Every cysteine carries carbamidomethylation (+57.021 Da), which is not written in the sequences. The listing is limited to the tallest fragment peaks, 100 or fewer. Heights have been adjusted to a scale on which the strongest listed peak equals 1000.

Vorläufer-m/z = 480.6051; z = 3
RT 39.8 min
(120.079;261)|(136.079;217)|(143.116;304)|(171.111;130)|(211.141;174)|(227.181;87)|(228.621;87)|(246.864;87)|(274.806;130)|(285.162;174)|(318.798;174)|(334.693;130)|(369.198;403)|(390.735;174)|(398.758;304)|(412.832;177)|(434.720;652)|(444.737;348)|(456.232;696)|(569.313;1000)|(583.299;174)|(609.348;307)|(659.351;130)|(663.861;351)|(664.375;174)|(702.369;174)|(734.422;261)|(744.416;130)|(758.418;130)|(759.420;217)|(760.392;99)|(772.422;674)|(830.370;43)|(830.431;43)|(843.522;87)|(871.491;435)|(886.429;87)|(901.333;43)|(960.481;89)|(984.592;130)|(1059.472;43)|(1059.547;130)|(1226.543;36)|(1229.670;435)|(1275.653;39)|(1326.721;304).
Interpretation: LPAVVEYVLSGHR
How sure: firm
Formula: C66H106N18O18
Species: Actinidia chinensis
Precursor neutral mass: 1438.793 Da
Annotation: internal AV at 171.111 | b2 at 211.141 | y4^2 at 228.621 | y5^2 at 285.162 | y6^2 at 334.693 | y3 at 369.198 | y4 at 456.232 | y5 at 569.313 | y12^2 at 663.861 | b7 at 772.422 | b8 at 871.491 | y8 at 960.481 | b9 at 984.592 | y9 at 1059.547 | y11 at 1229.670 | y12 at 1326.721

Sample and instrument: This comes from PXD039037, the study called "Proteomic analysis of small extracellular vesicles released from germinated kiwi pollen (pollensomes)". Derived from Actinidia chinensis. Extracellular vesicles (pollensomes) were isolated from the medium of kiwi pollen germinated in vitro and profiled by proteomics. The aim was to characterise the vesicle proteome and its markers such as ALIX homolog. Experimental condition: material: extracellular vesicles from pollen; treatment: germinated pollen; medium: germination medium (10% sucrose, boric acid, calcium nitrate). Enzymatic digestion was performed using trypsin. The instrument used was TripleTOF 6600.